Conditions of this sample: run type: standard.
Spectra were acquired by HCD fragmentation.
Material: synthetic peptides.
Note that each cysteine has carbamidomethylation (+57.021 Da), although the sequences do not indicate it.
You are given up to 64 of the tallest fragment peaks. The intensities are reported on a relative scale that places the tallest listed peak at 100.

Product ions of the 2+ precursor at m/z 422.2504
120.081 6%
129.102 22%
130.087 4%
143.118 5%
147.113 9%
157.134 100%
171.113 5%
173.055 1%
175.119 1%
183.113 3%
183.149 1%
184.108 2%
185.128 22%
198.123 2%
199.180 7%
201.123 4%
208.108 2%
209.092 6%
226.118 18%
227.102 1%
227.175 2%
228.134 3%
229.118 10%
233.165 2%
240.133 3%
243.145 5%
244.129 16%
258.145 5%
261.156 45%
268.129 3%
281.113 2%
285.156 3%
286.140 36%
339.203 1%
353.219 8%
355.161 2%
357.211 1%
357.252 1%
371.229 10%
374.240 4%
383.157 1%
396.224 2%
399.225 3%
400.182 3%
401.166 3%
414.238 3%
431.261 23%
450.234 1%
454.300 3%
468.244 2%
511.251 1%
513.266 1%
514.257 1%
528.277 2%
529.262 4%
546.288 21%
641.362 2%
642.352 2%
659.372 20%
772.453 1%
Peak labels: 147.113 y1 | 261.156 y2 | 374.240 y3 | 431.261 y4 | 546.288 y5 | 659.372 y6 | 772.453 y7 | 185.128 b2 | 129.102 y1-H2O | 130.087 y1-NH3 | 243.145 y2-H2O | 244.129 y2-NH3 | 357.211 y3-NH3 | 414.238 y4-NH3 | 528.277 y5-H2O | 529.262 y5-NH3 | 641.362 y6-H2O | 642.352 y6-NH3 | 157.134 a2 | 143.118 int GL-CO | 171.113 int GL | 173.055 int DG | 199.180 int LL-CO | 201.123 int LD-CO | 227.175 int LL | 228.134 int LN | 229.118 int LD | 285.156 int GLN | 286.140 int LDG | 399.225 int LLDG | 400.182 int DGLN
Best candidate: ALLDGLNK
Posterior probability: 0.99
Modified residues: none; Molecular formula: C37H66N10O12; Precursor mass error: +0.1 ppm; Share of listed intensity explained: 80%; Stretches of unproven order: none